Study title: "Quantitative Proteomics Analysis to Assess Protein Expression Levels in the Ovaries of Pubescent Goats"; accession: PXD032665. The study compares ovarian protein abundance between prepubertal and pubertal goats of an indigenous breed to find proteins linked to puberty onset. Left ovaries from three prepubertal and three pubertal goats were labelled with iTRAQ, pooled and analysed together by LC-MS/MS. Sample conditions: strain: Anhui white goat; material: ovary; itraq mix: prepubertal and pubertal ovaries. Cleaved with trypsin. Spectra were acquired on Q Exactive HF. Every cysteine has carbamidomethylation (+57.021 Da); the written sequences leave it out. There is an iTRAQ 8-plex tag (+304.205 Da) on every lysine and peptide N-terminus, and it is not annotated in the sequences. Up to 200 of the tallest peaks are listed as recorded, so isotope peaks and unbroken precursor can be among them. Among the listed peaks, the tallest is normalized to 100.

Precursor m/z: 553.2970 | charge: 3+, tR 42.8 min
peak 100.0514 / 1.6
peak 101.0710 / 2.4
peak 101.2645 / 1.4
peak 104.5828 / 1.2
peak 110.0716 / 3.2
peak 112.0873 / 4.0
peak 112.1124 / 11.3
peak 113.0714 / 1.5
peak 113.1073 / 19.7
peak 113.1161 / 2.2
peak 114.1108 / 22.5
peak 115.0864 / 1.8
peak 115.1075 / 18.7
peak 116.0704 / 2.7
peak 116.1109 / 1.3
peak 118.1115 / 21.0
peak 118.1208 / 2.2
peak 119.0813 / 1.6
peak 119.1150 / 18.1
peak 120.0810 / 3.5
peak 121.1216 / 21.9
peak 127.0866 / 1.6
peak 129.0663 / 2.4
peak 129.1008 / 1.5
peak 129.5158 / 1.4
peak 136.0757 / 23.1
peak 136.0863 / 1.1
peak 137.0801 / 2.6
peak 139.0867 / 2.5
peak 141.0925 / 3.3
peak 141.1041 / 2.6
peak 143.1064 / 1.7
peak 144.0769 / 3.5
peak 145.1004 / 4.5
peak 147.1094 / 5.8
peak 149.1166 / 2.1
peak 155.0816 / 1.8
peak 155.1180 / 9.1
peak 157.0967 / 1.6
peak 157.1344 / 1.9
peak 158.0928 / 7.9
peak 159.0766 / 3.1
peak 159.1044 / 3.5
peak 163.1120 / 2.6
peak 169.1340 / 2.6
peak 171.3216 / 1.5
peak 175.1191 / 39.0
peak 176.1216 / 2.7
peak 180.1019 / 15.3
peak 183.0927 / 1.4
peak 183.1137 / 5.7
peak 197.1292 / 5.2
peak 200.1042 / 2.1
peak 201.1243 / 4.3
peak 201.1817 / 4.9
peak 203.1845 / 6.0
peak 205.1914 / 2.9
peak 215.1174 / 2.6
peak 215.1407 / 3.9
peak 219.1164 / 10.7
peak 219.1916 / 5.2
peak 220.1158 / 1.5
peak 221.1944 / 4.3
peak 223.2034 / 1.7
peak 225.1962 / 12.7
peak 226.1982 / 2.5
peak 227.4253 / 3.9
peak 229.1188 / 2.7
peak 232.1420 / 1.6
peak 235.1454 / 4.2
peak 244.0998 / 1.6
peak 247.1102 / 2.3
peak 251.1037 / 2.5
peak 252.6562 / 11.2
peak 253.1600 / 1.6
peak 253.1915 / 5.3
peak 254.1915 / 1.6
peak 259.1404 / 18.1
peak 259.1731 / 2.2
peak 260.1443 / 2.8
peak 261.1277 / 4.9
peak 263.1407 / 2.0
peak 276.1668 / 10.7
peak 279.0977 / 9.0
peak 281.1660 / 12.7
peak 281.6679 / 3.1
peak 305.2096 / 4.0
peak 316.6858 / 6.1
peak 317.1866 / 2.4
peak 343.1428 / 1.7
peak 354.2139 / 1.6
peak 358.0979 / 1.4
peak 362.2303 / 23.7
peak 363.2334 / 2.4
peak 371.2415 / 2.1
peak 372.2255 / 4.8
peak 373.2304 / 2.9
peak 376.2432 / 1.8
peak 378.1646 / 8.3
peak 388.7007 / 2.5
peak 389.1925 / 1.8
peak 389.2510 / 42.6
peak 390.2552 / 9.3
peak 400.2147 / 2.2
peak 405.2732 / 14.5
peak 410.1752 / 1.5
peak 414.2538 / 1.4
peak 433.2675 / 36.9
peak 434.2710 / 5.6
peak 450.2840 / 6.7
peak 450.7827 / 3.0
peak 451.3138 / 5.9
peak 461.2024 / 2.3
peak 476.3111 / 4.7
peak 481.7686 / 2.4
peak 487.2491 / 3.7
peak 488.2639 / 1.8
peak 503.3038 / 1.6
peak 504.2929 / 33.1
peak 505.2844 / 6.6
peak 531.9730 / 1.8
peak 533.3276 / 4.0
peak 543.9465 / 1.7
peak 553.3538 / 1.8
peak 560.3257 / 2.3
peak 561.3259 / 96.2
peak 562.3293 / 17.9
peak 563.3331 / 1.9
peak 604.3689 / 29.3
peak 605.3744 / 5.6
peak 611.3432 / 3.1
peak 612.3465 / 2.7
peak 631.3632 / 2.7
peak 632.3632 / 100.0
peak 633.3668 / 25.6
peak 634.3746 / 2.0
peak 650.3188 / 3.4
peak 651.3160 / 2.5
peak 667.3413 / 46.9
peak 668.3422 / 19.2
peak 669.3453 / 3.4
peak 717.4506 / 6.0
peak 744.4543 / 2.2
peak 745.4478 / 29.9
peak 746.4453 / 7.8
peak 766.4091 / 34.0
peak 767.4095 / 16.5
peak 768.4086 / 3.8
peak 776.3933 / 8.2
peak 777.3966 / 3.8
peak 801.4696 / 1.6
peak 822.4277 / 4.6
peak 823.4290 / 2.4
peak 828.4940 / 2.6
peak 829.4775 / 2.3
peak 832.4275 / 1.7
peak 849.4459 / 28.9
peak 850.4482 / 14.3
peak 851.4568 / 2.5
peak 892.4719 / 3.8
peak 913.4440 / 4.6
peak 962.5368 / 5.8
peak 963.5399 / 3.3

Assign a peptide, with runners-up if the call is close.
GAAGALM[Oxidation]VYDITR
Estimated probability: 0.99

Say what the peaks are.
632.3632 (b5); 561.3259 (b4); 667.3413 (y5); 389.2510 (y3); 175.1191 (y1); 433.2675 (b2); 766.4091 (y6); 745.4478 (b6); 604.3689 (a5); 849.4459 (y7-CH4SO); 633.3668 (b5 13C); 362.2303 (b1); 136.0757 (imm Y); 114.1108 (tag reporter); 121.1216 (tag reporter); 118.1115 (tag reporter); 113.1073 (tag reporter); 668.3422 (y5 13C); 115.1075 (tag reporter); 119.1150 (tag reporter); 259.1404 (y2-NH3); 562.3293 (b4 13C); 767.4095 (y6 13C); 405.2732 (a2); 850.4482 (y7-CH4SO 13C); 219.1164 (M[Oxidation]V-CO internal); 276.1668 (y2); 390.2552 (y3 13C); 279.0977 (YD internal); 378.1646 (VYD internal); 158.0928 (y1-NH3); 746.4453 (b6 13C); 717.4506 (a6); 605.3744 (a5 13C); 434.2710 (b2 13C); 197.1292 (IT-H2O internal); 261.1277 (LM[Oxidation] internal); 372.2255 (y3-NH3); 476.3111 (a3); 913.4440 (y7); 201.1243 (DI-CO internal); 235.1454 (VY-CO internal); 305.2096 (intact tag); 112.0873 (imm R-NH3); 215.1407 (IT internal); 892.4719 (b7); 768.4086 (y6 13C2); 487.2491 (y4-NH3); 650.3188 (y5-NH3); 669.3453 (y5 13C2); 260.1443 (y2-NH3 13C); 229.1188 (DI internal); 176.1216 (y1 13C); 137.0801 (imm Y 13C); 851.4568 (y7-CH4SO 13C2); 251.1037 (YD-CO internal); 101.0710 (AG-CO internal); 363.2334 (b1 13C); 129.0663 (AG internal); 247.1102 (M[Oxidation]V internal); 113.1161 (tag reporter); 118.1208 (tag reporter); 200.1042 (AAG internal); 371.2415 (y3-H2O); 263.1407 (VY internal); 634.3746 (b5 13C2); 563.3331 (b4 13C2); 410.1752 (M[Oxidation]VY internal); 116.1109 (tag reporter)

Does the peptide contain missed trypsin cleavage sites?
Missed cleavages: none.